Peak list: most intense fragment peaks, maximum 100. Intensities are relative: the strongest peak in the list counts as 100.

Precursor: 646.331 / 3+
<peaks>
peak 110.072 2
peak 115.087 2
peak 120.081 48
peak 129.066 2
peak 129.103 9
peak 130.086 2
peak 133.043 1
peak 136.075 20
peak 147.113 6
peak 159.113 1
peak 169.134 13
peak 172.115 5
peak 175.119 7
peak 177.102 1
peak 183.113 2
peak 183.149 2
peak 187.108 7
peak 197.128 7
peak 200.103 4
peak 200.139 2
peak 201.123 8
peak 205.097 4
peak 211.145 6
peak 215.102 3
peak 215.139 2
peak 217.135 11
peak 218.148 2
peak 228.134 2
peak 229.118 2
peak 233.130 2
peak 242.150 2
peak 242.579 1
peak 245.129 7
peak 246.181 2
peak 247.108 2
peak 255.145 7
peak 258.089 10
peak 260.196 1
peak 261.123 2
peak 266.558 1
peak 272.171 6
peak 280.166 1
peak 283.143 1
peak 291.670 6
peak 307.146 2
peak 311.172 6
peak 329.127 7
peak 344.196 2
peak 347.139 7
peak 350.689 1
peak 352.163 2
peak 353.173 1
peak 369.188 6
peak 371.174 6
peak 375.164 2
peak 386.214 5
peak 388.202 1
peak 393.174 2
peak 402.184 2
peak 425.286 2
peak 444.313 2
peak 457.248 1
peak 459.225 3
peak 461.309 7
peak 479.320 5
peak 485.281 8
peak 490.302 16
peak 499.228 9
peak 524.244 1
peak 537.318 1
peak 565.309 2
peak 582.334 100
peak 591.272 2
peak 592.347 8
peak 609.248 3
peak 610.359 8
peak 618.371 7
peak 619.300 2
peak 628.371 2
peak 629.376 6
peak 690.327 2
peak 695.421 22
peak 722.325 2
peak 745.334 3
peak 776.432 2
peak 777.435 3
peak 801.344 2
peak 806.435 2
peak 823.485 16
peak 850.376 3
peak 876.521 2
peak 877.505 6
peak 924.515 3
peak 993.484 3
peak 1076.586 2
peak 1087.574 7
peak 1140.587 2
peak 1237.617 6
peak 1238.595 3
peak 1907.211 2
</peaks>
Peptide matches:
1. FGFPC[Carbamidomethyl]LQYTQLPVNPR, near certain, 99%
Modified residues: carbamidomethylation on C5
Molecular formula: C90H133N23O23S
Intensity explained: 62%
Organism: Apis mellifera
Fragment ions: 175.119 -> y_1, 272.171 -> y_2, 386.214 -> y_3, 485.281 -> y_4, 582.334 -> y_5, 291.670 -> y_5^2, 695.421 -> y_6, 823.485 -> y_7, 924.515 -> y_8, 1087.574 -> y_9, 205.097 -> b_2, 352.163 -> b_3, 609.248 -> b_5, 722.325 -> b_6, 850.376 -> b_7, 255.145 -> y_2-NH3, 369.188 -> y_3-NH3, 565.309 -> y_5-NH3, 177.102 -> a_2, 169.134 -> PV-CO internal, 183.149 -> LP-CO internal, 197.128 -> PV internal, 211.145 -> LP internal, 242.150 -> LQ internal, 245.129 -> FP internal, 258.089 -> PC[Carbamidomethyl] internal, 311.172 -> PVN internal, 371.174 -> PC[Carbamidomethyl]L internal, 375.164 -> QYT-H2O internal, 393.174 -> QYT internal, 499.228 -> PC[Carbamidomethyl]LQ internal, 120.081 -> immonium F, 133.043 -> immonium C(cam), 136.075 -> immonium Y

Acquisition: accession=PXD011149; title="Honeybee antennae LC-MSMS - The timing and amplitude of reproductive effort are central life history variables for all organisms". The material is from Apis mellifera. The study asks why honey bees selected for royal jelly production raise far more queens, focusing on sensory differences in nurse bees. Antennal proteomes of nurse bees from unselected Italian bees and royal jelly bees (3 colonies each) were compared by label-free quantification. The sample was digested using trypsin. Instrument | Q Exactive.